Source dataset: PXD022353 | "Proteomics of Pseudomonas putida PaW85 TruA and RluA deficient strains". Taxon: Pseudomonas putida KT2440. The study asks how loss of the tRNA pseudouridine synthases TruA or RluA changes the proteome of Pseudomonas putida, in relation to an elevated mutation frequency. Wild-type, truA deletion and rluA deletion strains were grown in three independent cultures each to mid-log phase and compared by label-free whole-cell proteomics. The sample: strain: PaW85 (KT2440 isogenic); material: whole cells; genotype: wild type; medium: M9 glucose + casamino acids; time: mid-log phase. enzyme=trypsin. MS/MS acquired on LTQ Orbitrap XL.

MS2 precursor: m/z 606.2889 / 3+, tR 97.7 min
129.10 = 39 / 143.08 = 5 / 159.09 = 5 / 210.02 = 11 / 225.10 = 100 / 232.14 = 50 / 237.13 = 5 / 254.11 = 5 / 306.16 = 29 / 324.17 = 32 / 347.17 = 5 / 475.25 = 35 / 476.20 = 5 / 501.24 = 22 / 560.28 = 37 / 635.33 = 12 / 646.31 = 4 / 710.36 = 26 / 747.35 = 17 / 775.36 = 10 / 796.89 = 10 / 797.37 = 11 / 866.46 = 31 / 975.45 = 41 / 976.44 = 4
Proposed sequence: SHVFGWKAEEAVEN[Deamidated]GR
Certainty: 90%
Next best: -
Theoretical neutral mass: 1815.8540 Da
Precursor mass error: -5.0 ppm
Explained intensity: 48%
Bond coverage: 5 of 15
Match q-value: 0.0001
Protein: Cysteine desulfurase IscS (iscS, Q88PK8)
Residues: 40-55
Species: Pseudomonas putida
Order not fixed by the main ion series: S1-H2, F4-E9, E10-E13, G15-R16
Marked peaks:
225.10 b2
232.14 y2
324.17 b3
306.16 b3-H2O
747.35 y13++
796.89 y14++
775.36 y7
159.09 W immonium
237.13 HV internal
347.17 y3